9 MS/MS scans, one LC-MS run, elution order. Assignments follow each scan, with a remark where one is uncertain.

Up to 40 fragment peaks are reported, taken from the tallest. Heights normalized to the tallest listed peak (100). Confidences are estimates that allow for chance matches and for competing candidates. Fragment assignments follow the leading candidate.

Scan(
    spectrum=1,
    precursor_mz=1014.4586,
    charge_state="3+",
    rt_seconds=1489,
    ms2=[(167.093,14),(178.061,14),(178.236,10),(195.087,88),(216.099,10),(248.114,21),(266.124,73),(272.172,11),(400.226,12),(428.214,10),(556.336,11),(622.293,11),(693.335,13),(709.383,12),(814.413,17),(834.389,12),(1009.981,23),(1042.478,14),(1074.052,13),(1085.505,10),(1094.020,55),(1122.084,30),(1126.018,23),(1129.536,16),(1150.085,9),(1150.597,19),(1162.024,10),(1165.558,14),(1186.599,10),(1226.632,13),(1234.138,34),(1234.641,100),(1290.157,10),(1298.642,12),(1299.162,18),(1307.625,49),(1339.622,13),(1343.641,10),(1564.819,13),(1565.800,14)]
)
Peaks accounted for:
* 272.172 = y2
* 400.226 = y3
* 556.336 = y4
* 814.413 = y6
* 195.087 = b2
* 266.124 = b3
* 622.293 = b7
* 693.335 = b8
* 1126.018 = y21-98^2
* 1339.622 = y26-98^2
* 248.114 = b3-18
* 167.093 = a2
* 428.214 = int PSTAA
Interpretation: GHAPSTAAPAPSPAPM[Oxidation]SSS[Phospho]VQSDEERQPR (0.20); alternatively GHAPSTAAPAPS[Phospho]PAPM[Oxidation]SSSVQSDEERQPR (0.20); alternatively GHAPSTAAPAPSPAPM[Oxidation]S[Phospho]SSVQSDEERQPR (0.15); alternatively GHAPSTAAPAPSPAPM[Oxidation]SSSVQS[Phospho]DEERQPR (0.15); alternatively anything else (0.30)
Same sequence; the site is what is uncertain.

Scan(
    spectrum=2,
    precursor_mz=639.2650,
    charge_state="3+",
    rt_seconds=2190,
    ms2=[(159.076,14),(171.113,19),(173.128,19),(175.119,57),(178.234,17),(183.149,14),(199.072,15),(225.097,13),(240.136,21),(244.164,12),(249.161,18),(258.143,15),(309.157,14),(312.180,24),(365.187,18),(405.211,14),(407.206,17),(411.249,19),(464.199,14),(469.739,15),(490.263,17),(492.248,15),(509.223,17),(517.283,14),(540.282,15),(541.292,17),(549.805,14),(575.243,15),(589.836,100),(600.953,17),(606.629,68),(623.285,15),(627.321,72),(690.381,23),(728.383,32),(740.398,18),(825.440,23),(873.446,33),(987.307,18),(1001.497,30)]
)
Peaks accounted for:
* 175.119 = y1
* 312.180 = y2
* 411.249 = y3
* 540.282 = y4
* 627.321 = y5
* 740.398 = y6
* 623.285 = y11^2
* 171.113 = b2
* 258.143 = b3
* 405.211 = y7-18^2
* 240.136 = b3-18
Interpretation: IGSMS[Phospho]DESDSSLSEVHR (0.25); alternatively IGS[Phospho]MSDESDSSLSEVHR (0.25); alternatively IGSMSDES[Phospho]DSSLSEVHR (0.20); alternatively IGSMSDESDS[Phospho]SLSEVHR (0.15); alternatively anything else (0.15)
Same sequence; the site is what is uncertain.

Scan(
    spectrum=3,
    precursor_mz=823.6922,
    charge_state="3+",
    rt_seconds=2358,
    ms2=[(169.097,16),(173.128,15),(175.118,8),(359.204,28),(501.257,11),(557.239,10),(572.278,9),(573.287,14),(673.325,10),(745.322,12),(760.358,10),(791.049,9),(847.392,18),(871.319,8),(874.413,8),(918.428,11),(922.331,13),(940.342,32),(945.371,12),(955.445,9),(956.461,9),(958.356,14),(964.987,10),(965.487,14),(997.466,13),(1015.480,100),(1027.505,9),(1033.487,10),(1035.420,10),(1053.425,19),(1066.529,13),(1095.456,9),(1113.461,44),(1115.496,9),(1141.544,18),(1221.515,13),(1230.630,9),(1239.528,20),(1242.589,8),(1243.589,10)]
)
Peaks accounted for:
* 175.118 = y1
* 359.204 = y3
* 945.371 = y9
* 1113.461 = y11
* 557.239 = y11^2
* 871.319 = b7
* 958.356 = b8
* 572.278 = y6-98
* 673.325 = y7-98
* 760.358 = y8-98
* 847.392 = y9-98
* 918.428 = y10-98
* 1015.480 = y11-98
* 1095.456 = y11-18
* 940.342 = b8-18
* 1053.425 = b9-18
* 1239.528 = b11-18
* 169.097 = int PA
Interpretation: ETRTS[Phospho]SESIVSVPASSTSGS[Phospho]PSR (0.25); alternatively ET[Phospho]RTSSESIVSVPASSTSGS[Phospho]PSR (0.15); alternatively ETRTSS[Phospho]ESIVSVPASSTSGS[Phospho]PSR (0.15); alternatively ETRT[Phospho]SSESIVSVPASSTSGS[Phospho]PSR (0.15); alternatively anything else (0.30)
Same sequence; the site is what is uncertain.

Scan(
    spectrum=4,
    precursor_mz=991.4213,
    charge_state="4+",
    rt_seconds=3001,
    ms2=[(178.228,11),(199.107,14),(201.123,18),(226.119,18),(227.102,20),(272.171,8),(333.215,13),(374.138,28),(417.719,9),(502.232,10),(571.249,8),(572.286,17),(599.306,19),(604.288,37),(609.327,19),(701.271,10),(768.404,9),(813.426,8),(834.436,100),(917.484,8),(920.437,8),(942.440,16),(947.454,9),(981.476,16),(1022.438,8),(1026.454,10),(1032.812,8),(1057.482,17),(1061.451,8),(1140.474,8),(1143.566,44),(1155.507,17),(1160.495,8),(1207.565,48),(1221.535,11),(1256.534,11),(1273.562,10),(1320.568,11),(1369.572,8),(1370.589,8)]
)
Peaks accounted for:
* 333.215 = y3
* 609.327 = y5
* 834.436 = y7
* 417.719 = y7^2
* 981.476 = y8
* 1207.565 = y10
* 604.288 = y10^2
* 920.437 = y16^2
* 1026.454 = y18^2
* 813.426 = b8
* 942.440 = b9
* 1057.482 = b10
* 1273.562 = b12
* 1140.474 = b21^2
* 1143.566 = y10-64
* 572.286 = y10-64^2
* 199.107 = b4-17^2
* 1256.534 = b12-17
* 1369.572 = b14-18
* 1370.589 = b14-17
* 1155.507 = b23-98^2
* 201.123 = a2
* 226.119 = int PQ
* 227.102 = int PE
* 374.138 = int PEM[Oxidation]
* 502.232 = int PQFE
Interpretation: DLKGPSSQEDESGGLEDS[Phospho]PDRGAC[Carbamidomethyl]STPEM[Oxidation]PQFESVK (0.80); alternatively DLKGPSSQEDES[Phospho]GGLEDSPDRGAC[Carbamidomethyl]STPEM[Oxidation]PQFESVK (0.05)
Same sequence; the site is what is uncertain.

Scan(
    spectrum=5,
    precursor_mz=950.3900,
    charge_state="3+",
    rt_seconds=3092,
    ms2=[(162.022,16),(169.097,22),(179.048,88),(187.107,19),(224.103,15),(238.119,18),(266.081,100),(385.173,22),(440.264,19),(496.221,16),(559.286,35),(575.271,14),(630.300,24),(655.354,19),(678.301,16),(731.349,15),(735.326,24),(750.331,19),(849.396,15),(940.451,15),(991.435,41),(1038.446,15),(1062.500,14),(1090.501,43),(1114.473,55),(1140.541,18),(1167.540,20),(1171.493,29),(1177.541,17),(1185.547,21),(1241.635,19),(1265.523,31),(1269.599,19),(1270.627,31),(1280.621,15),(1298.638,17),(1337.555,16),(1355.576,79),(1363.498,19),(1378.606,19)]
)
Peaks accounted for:
* 179.048 = y1
* 266.081 = y2
* 1114.473 = y10
* 1171.493 = y11
* 1355.576 = y13
* 678.301 = y13^2
* 1337.555 = y13-18
* 440.264 = b4-98
* 655.354 = b6-98
* 735.326 = b6-18
* 1363.498 = b12-18
* 169.097 = int VS-18
* 187.107 = int VS
Interpretation: S[Phospho]RTLSQS[Phospho]SESGTLPSGPPGHTMEVSC[Carbamidomethyl] (0.20); alternatively S[Phospho]RTLSQSS[Phospho]ESGTLPSGPPGHTMEVSC[Carbamidomethyl] (0.15); alternatively SRT[Phospho]LSQS[Phospho]SESGTLPSGPPGHTMEVSC[Carbamidomethyl] (0.10); alternatively SRT[Phospho]LSQSS[Phospho]ESGTLPSGPPGHTMEVSC[Carbamidomethyl] (0.10); alternatively anything else (0.45)
Same sequence; the site is what is uncertain.

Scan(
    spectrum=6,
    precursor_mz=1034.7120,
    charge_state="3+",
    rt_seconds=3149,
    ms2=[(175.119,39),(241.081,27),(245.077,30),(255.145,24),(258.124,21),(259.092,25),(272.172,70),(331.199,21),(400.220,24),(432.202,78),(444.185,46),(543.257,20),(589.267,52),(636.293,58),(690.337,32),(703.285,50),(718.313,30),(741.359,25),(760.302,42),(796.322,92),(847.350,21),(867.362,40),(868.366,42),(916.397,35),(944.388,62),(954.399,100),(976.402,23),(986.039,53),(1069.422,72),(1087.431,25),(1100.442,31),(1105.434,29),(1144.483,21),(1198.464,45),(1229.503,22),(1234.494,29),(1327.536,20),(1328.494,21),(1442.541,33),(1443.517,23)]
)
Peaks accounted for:
* 175.119 = y1
* 272.172 = y2
* 432.202 = y3
* 636.293 = y5
* 796.322 = y6
* 867.362 = y7
* 954.399 = y8
* 1069.422 = y9
* 1198.464 = y10
* 1442.541 = y12
* 444.185 = b4
* 543.257 = b5
* 703.285 = b6
* 760.302 = b7
* 944.388 = b9
* 255.145 = y2-17
* 1100.442 = b11-98
* 916.397 = a9
* 241.081 = int EE-18
* 245.077 = int ED
* 259.092 = int EE
* 868.366 = y7 13C
Interpretation: DGDRVC[Carbamidomethyl]GPSS[Phospho]SFGEEDEEDSAC[Carbamidomethyl]GFC[Carbamidomethyl]PR (0.55); alternatively DGDRVC[Carbamidomethyl]GPSSS[Phospho]FGEEDEEDSAC[Carbamidomethyl]GFC[Carbamidomethyl]PR (0.35); alternatively DGDRVC[Carbamidomethyl]GPS[Phospho]SSFGEEDEEDSAC[Carbamidomethyl]GFC[Carbamidomethyl]PR (0.05)
Same sequence; the site is what is uncertain.

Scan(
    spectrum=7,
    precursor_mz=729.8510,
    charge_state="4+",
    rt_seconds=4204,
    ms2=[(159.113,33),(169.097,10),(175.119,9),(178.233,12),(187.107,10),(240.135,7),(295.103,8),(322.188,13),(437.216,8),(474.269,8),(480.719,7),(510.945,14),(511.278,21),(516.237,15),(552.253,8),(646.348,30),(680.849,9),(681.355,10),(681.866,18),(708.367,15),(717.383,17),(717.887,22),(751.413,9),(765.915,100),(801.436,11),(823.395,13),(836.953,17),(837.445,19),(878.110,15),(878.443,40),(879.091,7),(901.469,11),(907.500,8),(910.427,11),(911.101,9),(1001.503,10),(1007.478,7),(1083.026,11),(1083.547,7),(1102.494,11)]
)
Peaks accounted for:
* 175.119 = y1
* 646.348 = y11^2
* 681.866 = y12^2
* 717.383 = y13^2
* 765.915 = y14^2
* 510.945 = y14^3
* 801.436 = y15^2
* 836.953 = y16^2
* 901.469 = y17^2
* 187.107 = b2
* 1001.503 = y19-98^2
* 1083.026 = y20-98^2
* 169.097 = b2-18
* 159.113 = a2
* 240.135 = int AAP
* 511.278 = y14^3 13C
* 717.887 = y13^2 13C
Interpretation: SVPGGKQYS[Phospho]MEAAPAAPFRPSQGFLSR (0.85); alternatively anything else (0.15)

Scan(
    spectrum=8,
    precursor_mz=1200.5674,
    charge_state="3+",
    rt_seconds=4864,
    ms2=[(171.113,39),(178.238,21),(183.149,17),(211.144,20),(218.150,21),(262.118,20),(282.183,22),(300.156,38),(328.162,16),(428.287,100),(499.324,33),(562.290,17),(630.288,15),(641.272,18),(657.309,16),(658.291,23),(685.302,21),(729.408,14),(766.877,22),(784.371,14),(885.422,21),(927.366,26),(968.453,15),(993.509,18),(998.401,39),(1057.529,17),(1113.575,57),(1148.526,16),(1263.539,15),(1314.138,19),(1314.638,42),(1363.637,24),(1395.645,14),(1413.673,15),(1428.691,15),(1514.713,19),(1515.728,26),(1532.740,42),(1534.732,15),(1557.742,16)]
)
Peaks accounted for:
* 218.150 = y2
* 428.287 = y4
* 499.324 = y5
* 729.408 = y7
* 1113.575 = y11
* 171.113 = b2
* 300.156 = b3
* 1263.539 = y12-17
* 1314.138 = y25-98^2
* 658.291 = b6-17
* 183.149 = int PL-28
* 211.144 = int PL
* 262.118 = int FN
* 282.183 = int APL
* 328.162 = int NNV
* 685.302 = int PLSEEE
* 1314.638 = y25-98^2 13C
Interpretation: VAEFNNVTPLSEEEVTSVKDMS[Phospho]PSAETEAPLAK (0.85); alternatively anything else (0.15)

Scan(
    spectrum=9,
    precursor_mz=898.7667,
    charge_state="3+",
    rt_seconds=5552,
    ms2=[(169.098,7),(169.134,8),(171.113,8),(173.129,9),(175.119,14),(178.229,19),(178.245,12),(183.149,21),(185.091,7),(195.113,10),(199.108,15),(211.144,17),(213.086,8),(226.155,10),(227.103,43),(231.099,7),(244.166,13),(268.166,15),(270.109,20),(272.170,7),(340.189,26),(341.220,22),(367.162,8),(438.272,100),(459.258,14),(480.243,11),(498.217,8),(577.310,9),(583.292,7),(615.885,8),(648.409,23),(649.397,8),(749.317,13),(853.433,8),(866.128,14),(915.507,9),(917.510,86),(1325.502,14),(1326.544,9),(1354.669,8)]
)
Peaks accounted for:
* 244.166 = y2
* 341.220 = y3
* 438.272 = y4
* 648.409 = y6
* 917.510 = y9
* 459.258 = y9^2
* 171.113 = b2
* 268.166 = b3
* 1325.502 = b12
* 226.155 = y2-18
* 183.149 = int IP-28
* 185.091 = int DP-28
* 195.113 = int PP
* 199.108 = int PE-28
* 211.144 = int IP
* 213.086 = int DP
* 227.103 = int PE
* 270.109 = int PGD
* 340.189 = int PEL
* 367.162 = int PGDP
* 480.243 = int PGDPL
Interpretation: GIPLPT[Phospho]GDTS[Phospho]PEPELLPGDPLPPPK (0.45); alternatively GIPLPTGDT[Phospho]S[Phospho]PEPELLPGDPLPPPK (0.40); alternatively GIPLPT[Phospho]GDT[Phospho]SPEPELLPGDPLPPPK (0.05)
Same sequence; the site is what is uncertain.

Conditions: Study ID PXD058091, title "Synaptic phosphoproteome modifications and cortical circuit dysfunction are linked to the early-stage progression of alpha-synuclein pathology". Organism: Mus musculus. Recorded for this sample: strain: C57; material: sensorimotor cortex homogenate; treatment: monomeric alpha-synuclein (control); time: 3 months post-injection; extract: phosphopeptide enrichment (PolyMAC). The proteins had been digested by trypsin. Acquired on Orbitrap Fusion Lumos with HCD.